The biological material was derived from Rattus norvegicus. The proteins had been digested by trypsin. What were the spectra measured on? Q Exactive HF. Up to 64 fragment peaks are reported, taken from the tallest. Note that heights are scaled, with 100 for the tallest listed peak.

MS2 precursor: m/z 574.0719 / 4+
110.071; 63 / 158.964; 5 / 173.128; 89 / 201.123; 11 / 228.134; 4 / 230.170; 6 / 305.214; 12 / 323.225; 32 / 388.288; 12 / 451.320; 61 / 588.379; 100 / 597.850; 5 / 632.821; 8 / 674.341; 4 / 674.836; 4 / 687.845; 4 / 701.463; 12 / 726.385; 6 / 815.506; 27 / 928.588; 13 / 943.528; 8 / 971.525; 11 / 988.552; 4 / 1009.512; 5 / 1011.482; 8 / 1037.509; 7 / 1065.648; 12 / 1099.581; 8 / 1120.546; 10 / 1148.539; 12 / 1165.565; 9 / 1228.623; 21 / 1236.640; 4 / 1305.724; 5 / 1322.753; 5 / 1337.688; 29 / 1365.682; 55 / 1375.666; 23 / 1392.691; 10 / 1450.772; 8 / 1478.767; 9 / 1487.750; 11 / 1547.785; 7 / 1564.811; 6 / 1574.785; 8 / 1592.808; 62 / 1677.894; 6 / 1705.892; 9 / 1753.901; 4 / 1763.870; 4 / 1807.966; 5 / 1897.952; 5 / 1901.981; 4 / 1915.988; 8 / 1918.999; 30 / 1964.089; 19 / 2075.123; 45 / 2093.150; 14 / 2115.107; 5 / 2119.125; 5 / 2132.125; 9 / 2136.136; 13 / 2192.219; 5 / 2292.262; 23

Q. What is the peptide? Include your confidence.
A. (+304.21)-TVQGSGHQEHINIHK(+304.21)
Reliability: very strong

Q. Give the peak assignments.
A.
110.071 Imm-H
228.134 internal VQ
305.214 cleaved tag
451.320 y1
588.379 y2
597.850 y7++
674.341 b10-H2O++
674.836 b10-NH3++
701.463 y3
815.506 y4
928.588 y5
943.528 a7
971.525 b7
1065.648 y6
1099.581 b8
1228.623 b9
1305.724 y8-NH3
1322.753 y8
1337.688 a10
1365.682 b10
1450.772 a11
1478.767 b11
1564.811 a12
1592.808 b12
1677.894 a13
1705.892 b13